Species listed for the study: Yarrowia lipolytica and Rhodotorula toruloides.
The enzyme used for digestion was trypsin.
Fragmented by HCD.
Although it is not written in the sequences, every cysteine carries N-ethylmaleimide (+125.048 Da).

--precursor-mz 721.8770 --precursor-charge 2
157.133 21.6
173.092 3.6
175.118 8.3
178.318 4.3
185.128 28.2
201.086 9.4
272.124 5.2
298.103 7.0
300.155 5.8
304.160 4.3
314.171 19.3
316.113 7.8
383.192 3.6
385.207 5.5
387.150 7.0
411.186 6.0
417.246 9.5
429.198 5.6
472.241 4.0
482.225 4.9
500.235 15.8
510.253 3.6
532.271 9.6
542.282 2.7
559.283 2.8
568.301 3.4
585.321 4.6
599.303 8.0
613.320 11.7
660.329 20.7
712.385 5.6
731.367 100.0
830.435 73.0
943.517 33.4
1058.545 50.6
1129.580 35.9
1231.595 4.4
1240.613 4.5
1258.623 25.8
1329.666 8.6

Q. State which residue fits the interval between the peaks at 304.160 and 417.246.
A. gap=113.086; residue=leucine or isoleucine (L/I); residue mass=113.084

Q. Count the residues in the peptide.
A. 13 amino acid residues.

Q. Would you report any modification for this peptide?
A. Negative.

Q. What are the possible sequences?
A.
* LAEADLVAQDLER: 99%

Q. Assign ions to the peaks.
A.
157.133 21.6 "a2"
173.092 3.6 "internal AE-CO"
175.118 8.3 "y1"
178.318 4.3 "none"
185.128 28.2 "b2"
201.086 9.4 "internal AE"
272.124 5.2 "internal AEA"
298.103 7.0 "internal EAD-H2O"
300.155 5.8 "internal ADL"
304.160 4.3 "y2"
314.171 19.3 "b3"
316.113 7.8 "internal EAD"
383.192 3.6 "none"
385.207 5.5 "b4"
387.150 7.0 "internal AEAD"
411.186 6.0 "none"
417.246 9.5 "y3"
429.198 5.6 "internal EADL"
472.241 4.0 "a5"
482.225 4.9 "b5-H2O"
500.235 15.8 "b5"
510.253 3.6 "none"
532.271 9.6 "y4"
542.282 2.7 "none"
559.283 2.8 "none"
568.301 3.4 "none"
585.321 4.6 "a6"
599.303 8.0 "none"
613.320 11.7 "b6"
660.329 20.7 "y5"
712.385 5.6 "b7"
731.367 100.0 "y6"
830.435 73.0 "y7"
943.517 33.4 "y8"
1058.545 50.6 "y9"
1129.580 35.9 "y10"
1231.595 4.4 "none"
1240.613 4.5 "y11-H2O"
1258.623 25.8 "y11"
1329.666 8.6 "y12"